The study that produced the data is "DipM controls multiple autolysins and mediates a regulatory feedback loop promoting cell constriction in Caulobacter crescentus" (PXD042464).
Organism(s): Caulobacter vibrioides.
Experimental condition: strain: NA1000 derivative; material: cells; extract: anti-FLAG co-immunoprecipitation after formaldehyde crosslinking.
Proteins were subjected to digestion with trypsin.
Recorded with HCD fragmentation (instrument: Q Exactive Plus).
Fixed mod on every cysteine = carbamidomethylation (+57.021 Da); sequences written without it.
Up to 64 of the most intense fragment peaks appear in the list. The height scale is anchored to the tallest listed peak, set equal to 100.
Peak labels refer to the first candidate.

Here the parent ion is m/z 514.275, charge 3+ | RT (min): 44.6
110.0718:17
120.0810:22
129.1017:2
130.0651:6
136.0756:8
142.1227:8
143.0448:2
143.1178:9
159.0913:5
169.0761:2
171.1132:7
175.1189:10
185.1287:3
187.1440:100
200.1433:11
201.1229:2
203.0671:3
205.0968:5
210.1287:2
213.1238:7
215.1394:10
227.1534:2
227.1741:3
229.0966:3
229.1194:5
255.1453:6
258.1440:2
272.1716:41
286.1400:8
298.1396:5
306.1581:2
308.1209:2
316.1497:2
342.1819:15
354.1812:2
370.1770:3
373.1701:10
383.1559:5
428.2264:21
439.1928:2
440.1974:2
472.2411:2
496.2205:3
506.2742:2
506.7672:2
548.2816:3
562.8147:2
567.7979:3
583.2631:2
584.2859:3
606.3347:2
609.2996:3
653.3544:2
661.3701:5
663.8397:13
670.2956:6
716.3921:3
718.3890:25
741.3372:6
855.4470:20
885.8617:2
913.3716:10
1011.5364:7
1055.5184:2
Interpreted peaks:
m/z 187.1440: a2
m/z 272.1716: y2
m/z 718.3890: y6
m/z 120.0810: immonium F
m/z 428.2264: y7++
m/z 855.4470: y7
m/z 110.0718: immonium H
m/z 663.8397: y12++
m/z 373.1701: int DSLG
m/z 215.1394: b2
m/z 175.1189: y1
m/z 143.1178: int LG-CO
m/z 1011.5364: y9
m/z 171.1132: int LG
m/z 255.1453: y2-NH3
m/z 229.1194: int ID
m/z 661.3701: y5
m/z 298.1396: int IDS-H2O
m/z 548.2816: y4
m/z 203.0671: int DS
m/z 258.1440: int SLG
m/z 506.2742: y9++
m/z 316.1497: int IDS
m/z 606.3347: y11++
m/z 562.8147: y10++
m/z 201.1229: int SL
Sequence: TIDSLGVHGLFEPR
Est. probability: 0.99
Other possibilities: none close
Modifications: none | Formula: C69H109N19O21 | Calculated monoisotopic mass: 1539.8045 Da | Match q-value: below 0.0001 | Observed mass: 1539.803 Da